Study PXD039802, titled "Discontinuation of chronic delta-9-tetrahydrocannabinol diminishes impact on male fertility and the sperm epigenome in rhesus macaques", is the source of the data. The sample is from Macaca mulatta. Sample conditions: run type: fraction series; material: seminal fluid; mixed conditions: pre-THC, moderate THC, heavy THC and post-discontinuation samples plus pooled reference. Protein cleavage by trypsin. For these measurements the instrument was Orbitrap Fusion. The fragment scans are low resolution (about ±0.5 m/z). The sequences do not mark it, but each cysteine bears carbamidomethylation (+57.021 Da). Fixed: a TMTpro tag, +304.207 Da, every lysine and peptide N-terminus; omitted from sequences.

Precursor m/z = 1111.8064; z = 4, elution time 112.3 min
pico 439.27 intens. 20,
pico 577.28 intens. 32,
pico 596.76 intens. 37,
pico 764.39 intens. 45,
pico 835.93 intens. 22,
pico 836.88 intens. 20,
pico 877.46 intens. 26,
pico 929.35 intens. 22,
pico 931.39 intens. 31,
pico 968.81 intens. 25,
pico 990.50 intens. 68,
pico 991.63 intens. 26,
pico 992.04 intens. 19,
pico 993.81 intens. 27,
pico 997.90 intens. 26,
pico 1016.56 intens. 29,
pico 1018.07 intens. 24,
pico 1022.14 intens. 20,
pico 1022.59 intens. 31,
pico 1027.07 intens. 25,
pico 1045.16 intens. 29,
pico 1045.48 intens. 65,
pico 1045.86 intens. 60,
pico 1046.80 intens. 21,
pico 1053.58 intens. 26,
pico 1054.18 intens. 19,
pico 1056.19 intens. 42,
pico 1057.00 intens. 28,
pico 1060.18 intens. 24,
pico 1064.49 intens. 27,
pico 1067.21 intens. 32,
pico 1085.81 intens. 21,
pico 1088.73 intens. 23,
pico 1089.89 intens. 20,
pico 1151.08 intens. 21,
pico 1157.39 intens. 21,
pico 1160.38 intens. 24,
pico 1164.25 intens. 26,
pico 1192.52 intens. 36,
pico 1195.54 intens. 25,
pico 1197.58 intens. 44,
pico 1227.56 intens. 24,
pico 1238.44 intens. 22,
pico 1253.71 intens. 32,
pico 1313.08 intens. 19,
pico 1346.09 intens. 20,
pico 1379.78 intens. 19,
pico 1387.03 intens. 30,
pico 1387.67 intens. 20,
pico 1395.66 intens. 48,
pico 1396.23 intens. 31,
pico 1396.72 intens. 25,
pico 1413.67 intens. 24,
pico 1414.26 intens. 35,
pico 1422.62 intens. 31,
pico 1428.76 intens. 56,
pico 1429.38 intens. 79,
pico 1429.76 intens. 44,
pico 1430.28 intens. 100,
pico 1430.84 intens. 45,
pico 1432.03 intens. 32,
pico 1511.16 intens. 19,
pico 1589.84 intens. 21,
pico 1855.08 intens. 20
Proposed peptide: SEENILYLLCNPWCKEDTVFMPDEDERK as its M+1 isotope, 55% / SEENILYLLCN(deam)PWCKEDTVFMPDEDERK, 30%
Either deamidation, or the instrument picked a heavier isotope.
Observed mass: 4443.196 Da (M+1 peak)
Matched peaks (top candidate):
439.27	b5++
596.76	y7++
764.39	b4
835.93	y11++
877.46	b5
968.81	y18+++ or b13++
990.50	b6
991.63	b6 M+1
1022.14	y19+++
1060.18	y20+++
1192.52	y7
1227.56	y24+++
1379.78	b9
1395.66	y17++
1428.76	b18-H2O++